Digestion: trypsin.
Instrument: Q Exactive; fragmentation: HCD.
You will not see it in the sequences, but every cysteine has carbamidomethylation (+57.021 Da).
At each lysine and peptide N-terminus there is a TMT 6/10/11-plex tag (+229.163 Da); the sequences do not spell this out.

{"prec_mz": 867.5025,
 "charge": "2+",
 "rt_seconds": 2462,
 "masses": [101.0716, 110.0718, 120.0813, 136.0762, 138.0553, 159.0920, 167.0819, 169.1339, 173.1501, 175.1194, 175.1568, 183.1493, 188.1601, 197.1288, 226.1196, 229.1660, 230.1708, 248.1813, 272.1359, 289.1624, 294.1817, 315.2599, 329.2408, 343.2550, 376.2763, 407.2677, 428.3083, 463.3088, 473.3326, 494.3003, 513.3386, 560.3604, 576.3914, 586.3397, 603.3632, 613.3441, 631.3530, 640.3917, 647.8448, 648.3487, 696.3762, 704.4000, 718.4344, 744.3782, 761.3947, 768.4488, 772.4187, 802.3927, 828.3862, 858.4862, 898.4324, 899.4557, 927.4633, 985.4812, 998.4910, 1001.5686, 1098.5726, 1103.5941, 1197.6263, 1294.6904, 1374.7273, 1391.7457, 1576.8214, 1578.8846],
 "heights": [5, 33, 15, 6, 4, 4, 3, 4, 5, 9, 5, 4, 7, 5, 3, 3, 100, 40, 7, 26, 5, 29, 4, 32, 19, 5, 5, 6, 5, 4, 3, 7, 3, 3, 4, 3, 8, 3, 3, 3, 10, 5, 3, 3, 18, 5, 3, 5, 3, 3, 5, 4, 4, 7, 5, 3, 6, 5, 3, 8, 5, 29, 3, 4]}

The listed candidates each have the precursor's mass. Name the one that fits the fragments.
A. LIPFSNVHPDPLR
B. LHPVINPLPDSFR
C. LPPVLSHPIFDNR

Best fit: C
Matched b and y ions: 4 for A, 4 for B and 10 for C.

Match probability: 99%
Fragment matches: imm. H = 110.0718 | imm. F = 120.0813 | int(PV-CO) = 169.1339 | y1 = 175.1194 | int(PV) = 197.1288 | whole tag = 230.1708 | y2-NH3 = 272.1359 | y2 = 289.1624 | int(PPV) = 294.1817 | a1 = 315.2599 | b1 = 343.2550 | int(PPVL) = 407.2677 | int(PPVLS) = 494.3003 | int(PPVLSH) = 631.3530 | y11^2+ = 647.8448 | y11^2+ 13C = 648.3487 | y12^2+ = 696.3762 | y6 = 761.3947 | y8 = 985.4812 | y9 = 1098.5726 | y11 = 1294.6904 | y12-NH3 = 1374.7273 | y12 = 1391.7457